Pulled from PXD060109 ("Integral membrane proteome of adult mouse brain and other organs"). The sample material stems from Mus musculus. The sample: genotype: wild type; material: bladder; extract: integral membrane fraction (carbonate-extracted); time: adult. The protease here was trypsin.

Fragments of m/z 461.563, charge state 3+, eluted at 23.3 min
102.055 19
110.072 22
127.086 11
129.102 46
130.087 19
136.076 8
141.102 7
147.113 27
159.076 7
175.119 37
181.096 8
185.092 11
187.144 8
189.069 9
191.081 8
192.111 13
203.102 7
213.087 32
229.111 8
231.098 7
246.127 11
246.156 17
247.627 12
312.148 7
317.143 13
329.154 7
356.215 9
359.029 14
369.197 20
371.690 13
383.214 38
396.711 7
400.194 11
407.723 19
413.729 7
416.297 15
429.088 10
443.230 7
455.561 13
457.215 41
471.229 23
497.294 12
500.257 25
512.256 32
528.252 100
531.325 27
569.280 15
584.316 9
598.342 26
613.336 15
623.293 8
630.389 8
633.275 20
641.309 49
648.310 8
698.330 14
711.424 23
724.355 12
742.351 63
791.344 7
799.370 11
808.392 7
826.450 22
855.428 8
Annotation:
175.119  y1 +R
246.156  y2 +A
383.214  y3 +H
192.111  y3(2+)
512.256  y4 +E
742.351  y6 +TE
855.428  y7 +L
329.154  b2 +[+57.0215]-RD
457.215  b3 +Q
229.111  b3(2+)
528.252  b4 +A
247.627  y4-H2O(2+)
623.293  y5-H2O
312.148  y5-H2O(2+)
500.257  a4
455.561  precursor-H2O(3+)
203.102  internal-TE-CO
213.087  internal-TE-H2O
231.098  internal-TE
102.055  immonium E
110.072  immonium H
Best match: [+57.0215]-RDQALTEEHAR
Chance of being right: 65%
Next best: RD[+57.0215]QALTEEHAR 10%
These differ only in where the modification sits.